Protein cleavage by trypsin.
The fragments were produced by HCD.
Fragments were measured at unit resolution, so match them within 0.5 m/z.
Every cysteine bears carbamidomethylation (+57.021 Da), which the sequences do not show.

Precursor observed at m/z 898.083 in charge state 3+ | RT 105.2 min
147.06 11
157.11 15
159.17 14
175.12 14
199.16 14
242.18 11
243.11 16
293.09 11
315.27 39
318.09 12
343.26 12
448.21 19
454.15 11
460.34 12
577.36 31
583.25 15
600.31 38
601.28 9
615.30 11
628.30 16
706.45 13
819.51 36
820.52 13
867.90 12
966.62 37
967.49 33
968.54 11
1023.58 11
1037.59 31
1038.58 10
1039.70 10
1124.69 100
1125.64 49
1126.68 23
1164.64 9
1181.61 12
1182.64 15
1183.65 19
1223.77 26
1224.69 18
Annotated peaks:
y1+ +R 175.12
y3+ +IC 448.21
y4+ +E 577.36
y5+ +E 706.45
y6+ +L 819.51
y7+ +F 966.62
y8+ +A 1037.59
y9+ +S 1124.69
y10+ +V 1223.77
b2+ +PT 199.16
b4+ +GS 343.26
b6+ +EQ 600.31
y1-H2O+ 157.11
b5-H2O+ 454.15
b6-NH3+ 583.25
a4+ 315.27
b6+ isotope 601.28
y6+ isotope 820.52
y8+ isotope 1038.58
y9+ isotope 1125.64
y10+ isotope 1224.69
Candidates: {"PTGSEQPAGCLENQVSAFLEEICR": "firm"}
Modifications: only the fixed ones
Share of listed intensity explained: 67%
Backbone bonds with an ion: 12 of 23
Precursor neutral mass: 2691.227 Da
Order taken from the database: P1-T2, G3-S4, E5-Q6, P7-Q14, I22-C23